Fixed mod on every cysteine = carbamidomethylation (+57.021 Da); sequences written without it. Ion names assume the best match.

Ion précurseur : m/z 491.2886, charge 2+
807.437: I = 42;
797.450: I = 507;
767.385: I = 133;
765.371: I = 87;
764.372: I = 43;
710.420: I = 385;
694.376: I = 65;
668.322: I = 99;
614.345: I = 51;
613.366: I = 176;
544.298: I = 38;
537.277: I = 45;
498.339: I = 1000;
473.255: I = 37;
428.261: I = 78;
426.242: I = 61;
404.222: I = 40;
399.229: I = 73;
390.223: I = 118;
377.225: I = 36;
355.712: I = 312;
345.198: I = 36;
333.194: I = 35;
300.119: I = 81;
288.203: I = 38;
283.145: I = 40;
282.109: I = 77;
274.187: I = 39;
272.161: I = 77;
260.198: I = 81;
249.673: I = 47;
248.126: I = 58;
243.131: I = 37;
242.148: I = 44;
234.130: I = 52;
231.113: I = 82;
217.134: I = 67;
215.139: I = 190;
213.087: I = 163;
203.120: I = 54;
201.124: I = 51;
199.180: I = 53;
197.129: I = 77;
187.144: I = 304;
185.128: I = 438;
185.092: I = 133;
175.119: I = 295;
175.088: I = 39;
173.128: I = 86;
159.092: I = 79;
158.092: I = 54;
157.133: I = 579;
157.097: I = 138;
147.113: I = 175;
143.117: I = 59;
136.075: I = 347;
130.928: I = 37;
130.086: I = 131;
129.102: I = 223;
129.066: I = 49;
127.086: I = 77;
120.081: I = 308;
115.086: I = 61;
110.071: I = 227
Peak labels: 175.119 [y1] | 288.203 [y2] | 498.339 [y4] | 249.673 [y4 2+] | 613.366 [y5] | 710.420 [y6] | 355.712 [y6 2+] | 797.450 [y7] | 399.229 [y7 2+] | 185.128 [b2] | 272.161 [b3] | 694.376 [b7] | 158.092 [y1-NH3] | 390.223 [y7-H2O 2+] | 157.133 [a2] | 157.097 [int SP-CO] | 173.128 [int LS-CO] | 185.092 [int SP] | 201.124 [int LS] | 213.087 [int PD] | 282.109 [int SPD-H2O] | 300.119 [int SPD]
Rank 1: ALSPDPLLR (almost certain)
Chemical formula: C44H76N12O13
Monoisotopic mass: 980.5655 Da
Mass error: -2.9 ppm
Bond coverage: 6 of 8
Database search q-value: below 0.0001
Protein: Pro-interleukin-16 (Il16, O54824)
Location: 928-936
Species: Mus musculus
Neutral mass: 980.563 Da
Order not shown by the fragments: A1-L2, P6-L7

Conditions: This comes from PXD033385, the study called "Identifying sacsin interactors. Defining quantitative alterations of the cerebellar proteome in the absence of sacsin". Species listed for the study: Homo sapiens and Mus musculus. Digested with trypsin. Fragmentation = HCD.